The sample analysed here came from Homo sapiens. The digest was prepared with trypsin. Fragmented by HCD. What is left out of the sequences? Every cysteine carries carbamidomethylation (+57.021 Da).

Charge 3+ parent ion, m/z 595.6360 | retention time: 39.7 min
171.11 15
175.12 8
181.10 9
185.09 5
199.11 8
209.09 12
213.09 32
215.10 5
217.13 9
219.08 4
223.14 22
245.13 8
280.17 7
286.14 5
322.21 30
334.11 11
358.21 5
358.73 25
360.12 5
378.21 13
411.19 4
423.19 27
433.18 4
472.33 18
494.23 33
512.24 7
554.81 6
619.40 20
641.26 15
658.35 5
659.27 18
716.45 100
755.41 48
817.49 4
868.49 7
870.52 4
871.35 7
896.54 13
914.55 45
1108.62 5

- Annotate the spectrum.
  {"y1+": 175.12, "y4+": 472.33, "y5+": 619.40, "y6+": 716.45, "y6++": 358.73, "y7+": 817.49, "y8+": 914.55, "b5+": 512.24, "b6+": 659.27, "b8+": 871.35, "y8-H2O+": 896.54, "y10-H2O+": 1108.62, "y10-H2O++": 554.81, "b2-H2O+": 209.09, "b4-H2O+": 423.19, "b5-H2O+": 494.23, "b6-H2O+": 641.26, "a2+": 199.11, "internal-PD-CO": 185.09, "internal-PD": 213.09, "internal-VD": 215.10, "internal-PF-CO": 217.13, "internal-AM[Oxidation]": 219.08, "internal-PF": 245.13, "internal-VDA": 286.14, "internal-DAM[Oxidation]": 334.11, "internal-PFL": 358.21, "internal-M[Oxidation]PD": 360.12, "internal-PDPT": 411.19, "internal-VDAM[Oxidation]": 433.18}

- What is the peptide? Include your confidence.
  EPVDAM[Oxidation]PDPTPFLLAR
ID confidence: high

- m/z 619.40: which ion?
  The identity of the m/z 619.40 peak is y5+: the last 5 residues (FLLAR), charge 1+.

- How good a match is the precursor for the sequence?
  The mass error is +2.6 ppm, as the calculated m/z is 595.6344.

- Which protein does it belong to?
  Coiled-coil domain-containing protein 92 (CCDC92, Q53HC0), residues 235 to 250.